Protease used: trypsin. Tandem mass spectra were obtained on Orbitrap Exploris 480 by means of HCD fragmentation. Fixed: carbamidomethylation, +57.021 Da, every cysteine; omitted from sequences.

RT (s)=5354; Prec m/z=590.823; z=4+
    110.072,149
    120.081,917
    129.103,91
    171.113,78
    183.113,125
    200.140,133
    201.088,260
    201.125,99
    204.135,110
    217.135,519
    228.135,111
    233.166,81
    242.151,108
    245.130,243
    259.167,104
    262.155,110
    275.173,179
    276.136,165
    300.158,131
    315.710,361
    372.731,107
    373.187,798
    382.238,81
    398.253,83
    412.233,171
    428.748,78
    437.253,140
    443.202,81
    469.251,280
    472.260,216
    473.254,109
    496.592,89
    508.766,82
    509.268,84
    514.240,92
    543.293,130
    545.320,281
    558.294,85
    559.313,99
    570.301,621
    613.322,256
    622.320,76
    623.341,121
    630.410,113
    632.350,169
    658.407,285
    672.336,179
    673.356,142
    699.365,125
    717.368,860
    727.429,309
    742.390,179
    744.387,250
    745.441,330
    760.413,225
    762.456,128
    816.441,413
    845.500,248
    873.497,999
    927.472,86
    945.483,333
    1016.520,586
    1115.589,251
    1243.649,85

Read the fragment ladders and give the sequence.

From precursor m/z 590.823 and charge 4+, the neutral mass comes to 2359.263 Da.

y series (read from the C-terminus; start 19.018, water plus a proton):
y2 204.135: +185.117 = possibly G + K (order not shown)
y3 275.173: +71.038 = A
y4 412.233: +137.060 = H
y5 469.251: +57.018 = G
y6 570.301: +101.050 = T
y7 717.368: +147.067 = F
y8 816.441: +99.073 = V
y9 945.483: +129.042 = E
y10 1016.520: +71.037 = A
y11 1115.589: +99.069 = V
y12 1243.649: +128.060 = Q
Spacing between the final y ion and MH+: 1116.62 = an unassigned stretch

b ions in order from the N-terminus, measured from a proton (1.007):
b2 242.151: +241.144 = possibly L/I + Q (order not shown)
b3 398.253: +156.102 = R
b4 545.320: +147.067 = F
b5 658.407: +113.087 = L/I
b6 745.441: +87.034 = S
b7 873.497: +128.056 = Q

From b 873.497, y 1243.649 and the neutral mass: 244.13 = possibly F + P, or L/I + M (order not shown)

The steps fix <gap 241.144>RFLSQ<gap 244.13>QVAEVFTGHA<gap 185.117>, where a mass stands for residues that they leave open. Mass does not tell L from I, so L stands for either.

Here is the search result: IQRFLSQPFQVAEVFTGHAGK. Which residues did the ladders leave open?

The gap of 241.144 is IQ, calculated 241.143.
The gap of 244.13 is PF, calculated 244.121.
The gap of 185.117 is GK, calculated 185.116.
The whole peptide comes to 2359.244 Da, against 2359.263 measured.

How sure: 0.99
Fragment annotation: 204.135 (y2); 275.173 (y3); 412.233 (y4); 469.251 (y5); 570.301 (y6); 717.368 (y7); 816.441 (y8); 945.483 (y9); 1016.520 (y10); 508.766 (y10++); 1115.589 (y11); 558.294 (y11++); 1243.649 (y12); 622.320 (y12++); 744.387 (y14++); 496.592 (y14+++); 242.151 (b2); 398.253 (b3); 545.320 (b4); 658.407 (b5); 745.441 (b6); 873.497 (b7); 437.253 (b7++); 559.313 (b9++); 623.341 (b10++); 129.103 (y1-H2O); 699.365 (y7-H2O); 927.472 (y9-H2O); 613.322 (y12-H2O++); 727.429 (b6-H2O); 630.410 (a5); 845.500 (a7); 171.113 (int. VA); 183.113 (int. LS-H2O); 200.140 (int. QV-CO); 201.088 (int. AE); 201.125 (int. LS); 217.135 (int. PF-CO); 228.135 (int. QV); 245.130 (int. PF); 276.136 (int. FQ); 300.158 (int. VAE); 373.187 (int. QPF); 443.202 (int. FTGH); 472.260 (int. PFQV); 543.293 (int. PFQVA); 672.336 (int. PFQVAE); 110.072 (imm H); 120.081 (imm F); 509.268 (y10++ isotope)